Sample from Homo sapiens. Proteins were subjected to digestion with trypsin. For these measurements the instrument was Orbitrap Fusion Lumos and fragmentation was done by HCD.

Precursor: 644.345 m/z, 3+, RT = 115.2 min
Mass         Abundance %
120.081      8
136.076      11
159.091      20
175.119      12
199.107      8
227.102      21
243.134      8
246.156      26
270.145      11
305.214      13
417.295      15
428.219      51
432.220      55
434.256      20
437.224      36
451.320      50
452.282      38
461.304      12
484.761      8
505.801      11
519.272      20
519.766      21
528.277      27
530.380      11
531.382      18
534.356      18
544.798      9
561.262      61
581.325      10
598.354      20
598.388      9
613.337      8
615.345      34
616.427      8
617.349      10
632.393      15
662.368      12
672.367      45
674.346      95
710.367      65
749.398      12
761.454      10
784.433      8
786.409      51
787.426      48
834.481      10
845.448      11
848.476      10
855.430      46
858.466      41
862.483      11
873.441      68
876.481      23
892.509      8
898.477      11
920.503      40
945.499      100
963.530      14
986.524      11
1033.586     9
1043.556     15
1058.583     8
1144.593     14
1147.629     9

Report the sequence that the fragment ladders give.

Precursor neutral mass is 1930.013 Da (m/z 644.345, charge state 3+).

Reading the y ions from the C-terminus, with water plus a proton (19.018) as the start:
y1 175.119: +156.101 = R
y2 246.156: +71.037 = A
y 432.220: +186.064 = perhaps W, or A + D, or E + G (order unknown)
y 561.262: +129.042 = E
y 674.346: +113.084 = L/I
y 787.426: +113.080 = L/I
y 858.466: +71.040 = A
y 945.499: +87.033 = S
y 1058.583: +113.084 = L/I
From: last y ion; to: whole peptide (MH+); difference: 872.44 = a gap, left open

b ions: N-terminus first, starting mass one proton (1.007):
b1 452.282: +451.275 = F with the terminal +304.21
b2 615.345: +163.063 = Y
b3 672.367: +57.022 = G
b4 786.409: +114.042 = N
b5 873.441: +87.032 = S
b6 986.524: +113.083 = L/I
b8 1144.593: +158.069 = perhaps A + S, or G + T (order unknown)

Putting the steps together: [TMTpro]-FYGNSLSALLE{186.064}AR. This is not a full sequence. Read L as L or I.

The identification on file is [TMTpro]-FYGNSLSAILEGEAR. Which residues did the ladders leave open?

GE accounts for the 186.064 gap (calc. 186.064).
Calculated mass 1930.012 Da; observed 1930.013 Da.

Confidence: 0.99
Identified fragments: 175.119 [y1+ +R], 246.156 [y2+ +A], 432.220 [y4+ +GE], 561.262 [y5+ +E], 674.346 [y6+ +L], 787.426 [y7+ +I], 858.466 [y8+ +A], 945.499 [y9+ +S], 1058.583 [y10+ +L], 452.282 [b1+ +[TMTpro]-F], 615.345 [b2+ +Y], 672.367 [b3+ +G], 786.409 [b4+ +N], 873.441 [b5+ +S], 986.524 [b6+ +L], 1144.593 [b8+ +SA], 855.430 [b5-H2O+], 845.448 [a5+], 243.134 [internal-LE], 120.081 [imm. F], 136.076 [imm. Y], 305.214 [tag ion]
Further peaks fit a co-eluting peptide: [TMTpro]-EFEPLLNWM[Oxidation]K[TMTpro]/3 at m/z 644.36, with 451.320 [y1+], 581.325 [b2+], 598.354 [y2+], 710.367 [b3+], 784.433 [y3+], 898.477 [y4+], 920.503 [b5+], 1033.586 [b6+], 1147.629 [b7+]